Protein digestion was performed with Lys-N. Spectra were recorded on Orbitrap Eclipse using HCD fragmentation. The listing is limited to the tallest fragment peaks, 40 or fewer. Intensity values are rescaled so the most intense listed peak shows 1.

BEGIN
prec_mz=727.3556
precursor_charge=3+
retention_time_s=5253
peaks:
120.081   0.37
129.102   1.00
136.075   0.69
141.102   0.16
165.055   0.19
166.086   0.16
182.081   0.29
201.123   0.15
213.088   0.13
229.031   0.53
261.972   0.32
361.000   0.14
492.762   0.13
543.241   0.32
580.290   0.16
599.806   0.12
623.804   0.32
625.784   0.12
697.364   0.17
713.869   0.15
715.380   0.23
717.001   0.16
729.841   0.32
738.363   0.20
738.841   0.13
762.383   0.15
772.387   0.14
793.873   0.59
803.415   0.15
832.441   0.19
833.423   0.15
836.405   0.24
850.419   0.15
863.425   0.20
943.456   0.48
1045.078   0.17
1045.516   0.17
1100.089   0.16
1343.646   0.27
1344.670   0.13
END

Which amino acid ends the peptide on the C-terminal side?
Y = tyrosine.

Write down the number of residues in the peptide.
The peptide is 19 residues long.

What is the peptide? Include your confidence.
KSPDDPSRYISPDQLADLY (99%)

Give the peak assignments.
[(136.075, "immonium Y"), (182.081, "y1"), (543.241, "b5"), (580.290, "b10²⁺"), (623.804, "b11²⁺"), (729.841, "b13²⁺"), (762.383, "y13-NH3²⁺"), (793.873, "b14²⁺"), (850.419, "b15²⁺"), (943.456, "b17²⁺"), (1343.646, "b12")]

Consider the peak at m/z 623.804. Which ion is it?
m/z 623.804 = b11²⁺; the first 11 residues (KSPDDPSRYIS), charge 2+.